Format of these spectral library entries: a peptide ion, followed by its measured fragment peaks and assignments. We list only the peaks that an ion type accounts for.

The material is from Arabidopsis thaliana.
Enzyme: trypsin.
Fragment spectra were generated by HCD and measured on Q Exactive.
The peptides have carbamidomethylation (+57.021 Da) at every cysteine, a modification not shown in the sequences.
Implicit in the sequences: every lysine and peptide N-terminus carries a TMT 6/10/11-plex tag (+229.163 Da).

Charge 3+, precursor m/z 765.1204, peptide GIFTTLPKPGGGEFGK
977.52=100 y(8)
658.92=57 b(8)²⁺
716.42=51 y(10)²⁺
230.17=47 tag ion
862.52=36 b(6)
749.44=28 b(5)
400.27=20 b(2)
1431.83=15 y(10)
947.55=15 y(14)²⁺
648.39=14 b(4)
823.46=14 y(6)
376.27=12 y(1)
547.34=12 b(3)
580.37=12 y(3)
372.28=11 a(2)
433.30=11 y(2)
287.19=10 b(1)
874.01=10 y(13)²⁺
772.96=10 y(11)²⁺
844.51=10 b(6)-H2O
731.43=10 b(5)-H2O
880.47=10 y(7)
857.50=7 b(13)²⁺
489.27=7 y(8)²⁺
455.32=6 internal-PK
834.53=6 a(6)
759.12=6 precursor-H2O³⁺
959.54=5 b(15)²⁺
709.41=5 y(4)
1316.82=5 b(8)
931.04=4 b(14)²⁺
Probability: 0.99